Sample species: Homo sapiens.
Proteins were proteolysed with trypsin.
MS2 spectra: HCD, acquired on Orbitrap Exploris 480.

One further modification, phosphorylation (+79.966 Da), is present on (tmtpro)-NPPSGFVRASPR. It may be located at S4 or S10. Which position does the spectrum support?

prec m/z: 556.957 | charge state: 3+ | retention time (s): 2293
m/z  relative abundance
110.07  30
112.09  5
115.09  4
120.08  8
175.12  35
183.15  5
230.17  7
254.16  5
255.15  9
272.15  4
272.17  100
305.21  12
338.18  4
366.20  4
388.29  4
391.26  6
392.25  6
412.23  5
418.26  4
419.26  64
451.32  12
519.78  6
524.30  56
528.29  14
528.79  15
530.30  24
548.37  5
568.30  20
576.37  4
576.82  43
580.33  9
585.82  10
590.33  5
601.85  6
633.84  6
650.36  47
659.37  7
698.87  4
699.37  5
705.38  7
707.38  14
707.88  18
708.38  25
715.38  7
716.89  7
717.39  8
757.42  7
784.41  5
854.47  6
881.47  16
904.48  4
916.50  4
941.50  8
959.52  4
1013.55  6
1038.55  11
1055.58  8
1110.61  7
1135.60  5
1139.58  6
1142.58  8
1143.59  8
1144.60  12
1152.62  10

S10 bears the modification, and the peptide is (tmtpro)-NPPSGFVRAS(ph)PR. b8^2 at 580.33, b5 at 757.42 and b6 at 904.48 will fit S10 but will not fit S4.

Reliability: 99%
Ion assignments:
272.17 y2
419.26 b1
524.30 parent-98^3
650.36 b10-98^2
576.82 y11-98^2
175.12 y1
528.79 y10-98^2 13C
528.29 y10-98^2
305.21 whole tag
1152.62 y11-98
580.33 b8^2
255.15 y2-17
1055.58 y10-98
120.08 F immonium
757.42 b5
391.26 a1
112.09 R-17 immonium
412.23 y4-98
254.16 y2-18
904.48 b6